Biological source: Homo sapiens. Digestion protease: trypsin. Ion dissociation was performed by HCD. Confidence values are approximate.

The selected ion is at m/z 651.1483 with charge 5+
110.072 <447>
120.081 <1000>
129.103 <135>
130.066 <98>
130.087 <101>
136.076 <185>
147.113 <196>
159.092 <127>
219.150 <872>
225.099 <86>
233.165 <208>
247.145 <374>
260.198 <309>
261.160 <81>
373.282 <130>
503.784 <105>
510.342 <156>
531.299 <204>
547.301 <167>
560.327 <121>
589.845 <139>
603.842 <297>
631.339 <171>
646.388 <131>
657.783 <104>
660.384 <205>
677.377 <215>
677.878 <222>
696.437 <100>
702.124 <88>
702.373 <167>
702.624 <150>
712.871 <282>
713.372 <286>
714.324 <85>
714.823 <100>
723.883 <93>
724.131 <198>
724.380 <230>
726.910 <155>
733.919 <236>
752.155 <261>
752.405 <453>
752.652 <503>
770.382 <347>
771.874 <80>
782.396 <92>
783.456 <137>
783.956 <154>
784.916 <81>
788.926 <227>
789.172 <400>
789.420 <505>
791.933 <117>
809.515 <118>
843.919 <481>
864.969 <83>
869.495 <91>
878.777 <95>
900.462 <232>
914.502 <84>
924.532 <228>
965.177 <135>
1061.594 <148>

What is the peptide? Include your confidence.
VFLSHADRKVWLLFDYAEHDLWHIIK
Estimated confidence: very strong

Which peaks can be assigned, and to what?
y1 147.113
y2 260.198
y3 373.282
y4 510.342
y7 924.532
y8 1061.594
y8^2 531.299
y10^2 631.339
y11^2 712.871
y13^2 843.919
y14^2 900.462
b2 247.145
b7 770.382
b12^2 726.910
b13^2 783.456
b15^2 914.502
y1-18 129.103
y1-17 130.087
a2 219.150
int SH 225.099
int FL-28 233.165
int FL 261.160
int WLLF 560.327
imm. H 110.072
imm. F 120.081
imm. Y 136.076
imm. W 159.092
y11^2 M+1 713.372
b13^2 M+1 783.956